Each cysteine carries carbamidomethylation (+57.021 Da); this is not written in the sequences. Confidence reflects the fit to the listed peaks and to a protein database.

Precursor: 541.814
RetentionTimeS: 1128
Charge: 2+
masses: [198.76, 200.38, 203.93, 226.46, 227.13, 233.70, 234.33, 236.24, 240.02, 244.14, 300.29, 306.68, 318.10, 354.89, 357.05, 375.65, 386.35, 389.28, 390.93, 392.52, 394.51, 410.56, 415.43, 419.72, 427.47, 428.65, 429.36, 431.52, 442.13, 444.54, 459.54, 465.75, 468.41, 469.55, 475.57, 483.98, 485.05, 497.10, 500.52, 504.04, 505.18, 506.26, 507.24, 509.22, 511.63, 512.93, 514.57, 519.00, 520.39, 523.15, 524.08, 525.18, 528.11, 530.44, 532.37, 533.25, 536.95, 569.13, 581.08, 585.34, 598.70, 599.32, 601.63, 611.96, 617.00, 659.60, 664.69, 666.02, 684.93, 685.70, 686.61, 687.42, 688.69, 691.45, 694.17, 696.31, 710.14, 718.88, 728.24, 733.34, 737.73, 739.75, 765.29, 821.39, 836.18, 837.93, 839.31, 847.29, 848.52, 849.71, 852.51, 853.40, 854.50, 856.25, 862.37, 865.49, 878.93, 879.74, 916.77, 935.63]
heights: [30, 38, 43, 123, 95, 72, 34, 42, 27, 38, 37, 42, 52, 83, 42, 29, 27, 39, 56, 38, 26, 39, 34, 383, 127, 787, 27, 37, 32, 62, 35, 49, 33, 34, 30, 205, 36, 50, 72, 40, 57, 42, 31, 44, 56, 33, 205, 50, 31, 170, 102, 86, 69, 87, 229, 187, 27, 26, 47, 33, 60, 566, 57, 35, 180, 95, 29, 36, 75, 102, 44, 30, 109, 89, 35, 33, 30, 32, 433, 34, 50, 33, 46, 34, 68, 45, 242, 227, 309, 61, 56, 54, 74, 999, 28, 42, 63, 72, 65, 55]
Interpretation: IIQEPLANGK (near certain)
Elemental formula: C48H83N13O15 | Bond coverage: 6 of 9 | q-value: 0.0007 | Neutral mass: 1081.613 Da
Fragment matches:
203.93 y2
227.13 b2
318.10 y3
354.89 b3
419.72 y8-H2O^2
428.65 y8^2
483.98 b4
485.05 b4 M+1
599.32 y6
694.17 b6
728.24 y7
765.29 b7
839.31 y8-NH3
856.25 y8
862.37 b8-NH3

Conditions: Sampled organism(s): Trichococcus patagoniensis. Digestion: trypsin. Spectra were recorded on LTQ Orbitrap using CID fragmentation. Expect fragment mass errors of up to 0.5 m/z.